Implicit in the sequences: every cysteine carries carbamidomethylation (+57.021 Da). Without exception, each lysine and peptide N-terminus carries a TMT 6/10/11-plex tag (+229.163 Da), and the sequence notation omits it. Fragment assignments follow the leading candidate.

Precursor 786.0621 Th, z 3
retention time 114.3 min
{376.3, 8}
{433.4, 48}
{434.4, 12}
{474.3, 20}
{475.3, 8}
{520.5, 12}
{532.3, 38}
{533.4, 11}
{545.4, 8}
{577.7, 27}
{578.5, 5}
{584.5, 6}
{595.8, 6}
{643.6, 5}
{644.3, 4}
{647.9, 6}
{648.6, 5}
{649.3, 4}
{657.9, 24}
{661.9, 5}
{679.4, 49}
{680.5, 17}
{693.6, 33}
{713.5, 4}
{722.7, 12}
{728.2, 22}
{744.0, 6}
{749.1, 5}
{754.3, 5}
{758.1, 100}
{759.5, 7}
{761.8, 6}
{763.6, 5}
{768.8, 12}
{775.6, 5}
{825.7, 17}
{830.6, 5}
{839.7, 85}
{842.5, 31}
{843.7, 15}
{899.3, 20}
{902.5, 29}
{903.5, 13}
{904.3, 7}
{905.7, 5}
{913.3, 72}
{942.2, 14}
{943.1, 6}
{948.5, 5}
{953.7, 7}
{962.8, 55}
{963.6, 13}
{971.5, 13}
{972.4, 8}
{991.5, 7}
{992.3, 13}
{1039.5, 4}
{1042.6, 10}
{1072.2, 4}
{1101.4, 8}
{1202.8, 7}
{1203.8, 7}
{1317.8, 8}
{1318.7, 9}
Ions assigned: 376.3 (y1 +K), 433.4 (y2 +G), 532.3 (y3 +V), 679.4 (y4 +F), 842.5 (y5 +Y), 971.5 (y6 +E), 1042.6 (y7 +A), 1317.8 (y9 +DC), 728.2 (y10++ +H), 942.2 (y14++), 474.3 (b2 +ED), 545.4 (b3 +A), 902.5 (b6 +PFL), 1039.5 (b7 +H), 520.5 (b7++), 577.7 (b8++ +D), 657.9 (b9++ +C), 693.6 (b10++ +A), 758.1 (b11++ +E), 839.7 (b12++ +Y), 913.3 (b13++ +F), 962.8 (b14++ +V), 434.4 (y2 13C), 475.3 (b2 13C), 533.4 (y3 13C), 680.5 (y4 13C), 843.7 (y5 13C), 903.5 (b6 13C), 972.4 (y6 13C)
Best candidate: EDAPFLHDCAEYFVGK
Probability: 99%
Elemental formula: C102[13C]8H160N22[15N]2O31S
Mass error: +1.4 ppm
Matched intensity: 76%
Bond coverage: 12 of 15
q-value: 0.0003
Protein: 4-hydroxyphenylacetate decarboxylase-activating enzyme fusion protein (PAPYR_2001, A0ABQ8UUK9)
Location: 124-139
Organism: Paratrimastix pyriformis
Neutral mass: 2355.164 Da
Residues the ladder does not order: E1-D2, P4-L6

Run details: The sample was sourced from Paratrimastix pyriformis. Sample conditions: material: cells; tmt channels: differential centrifugation subcellular fractions (LOPIT). The digestion used trypsin. Spectra were acquired by CID fragmentation; the instrument was Orbitrap Fusion. Expect fragment mass errors of up to 0.5 m/z.